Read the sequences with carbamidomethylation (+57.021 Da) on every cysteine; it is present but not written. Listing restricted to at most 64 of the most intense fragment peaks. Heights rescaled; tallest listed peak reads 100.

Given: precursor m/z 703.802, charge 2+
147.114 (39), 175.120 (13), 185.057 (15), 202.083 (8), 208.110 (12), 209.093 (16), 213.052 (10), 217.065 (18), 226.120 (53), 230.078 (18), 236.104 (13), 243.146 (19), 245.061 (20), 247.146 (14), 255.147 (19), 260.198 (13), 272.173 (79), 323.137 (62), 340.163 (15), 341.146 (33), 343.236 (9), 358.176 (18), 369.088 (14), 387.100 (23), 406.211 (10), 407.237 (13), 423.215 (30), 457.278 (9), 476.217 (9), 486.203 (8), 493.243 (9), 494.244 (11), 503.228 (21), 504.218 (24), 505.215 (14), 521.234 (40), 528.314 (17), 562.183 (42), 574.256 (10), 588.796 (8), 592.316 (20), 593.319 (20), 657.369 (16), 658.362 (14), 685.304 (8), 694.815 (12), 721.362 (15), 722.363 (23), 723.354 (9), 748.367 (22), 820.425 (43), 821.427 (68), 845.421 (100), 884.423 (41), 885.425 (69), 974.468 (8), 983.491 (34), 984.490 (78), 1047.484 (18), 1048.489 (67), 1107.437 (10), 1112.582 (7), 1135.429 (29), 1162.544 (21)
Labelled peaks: 845.421 is y7 | 272.173 is y2 | 562.183 is b5 | 423.215 is y7++ | 1135.429 is b10 | 748.367 is y6 | 1162.544 is y10 | 245.061 is b2 | 255.147 is y2-NH3 | 358.176 is PPY internal | 217.065 is a2 | 175.120 is y1 | 574.256 is PPYSE internal | 1107.437 is a10 | 974.468 is y8
Interpretation: M[Oxidation]D[Dehydrated]STEPPYSEPR
Confidence: good
PTMs: oxidation on M1 and dehydration on D2; Chemical formula: C59H87N15O23S; Intensity explained: 28%; Cleavages seen: 6 of 11; Neutral mass: 1405.589 Da; Stretches of unproven order: M1-D2, S3-T4, P7-E10

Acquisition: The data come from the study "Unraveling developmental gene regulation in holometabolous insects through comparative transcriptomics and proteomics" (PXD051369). Source organism: Bombyx mori. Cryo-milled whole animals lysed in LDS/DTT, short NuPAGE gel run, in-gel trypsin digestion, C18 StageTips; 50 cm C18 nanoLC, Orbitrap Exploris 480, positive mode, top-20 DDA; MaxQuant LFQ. The sample: material: whole animal; time: egg, freshly laid (white); stage: egg. The digesting enzyme was trypsin. The peptide ions were fragmented by HCD; the mass spectrometer was Orbitrap Exploris 480.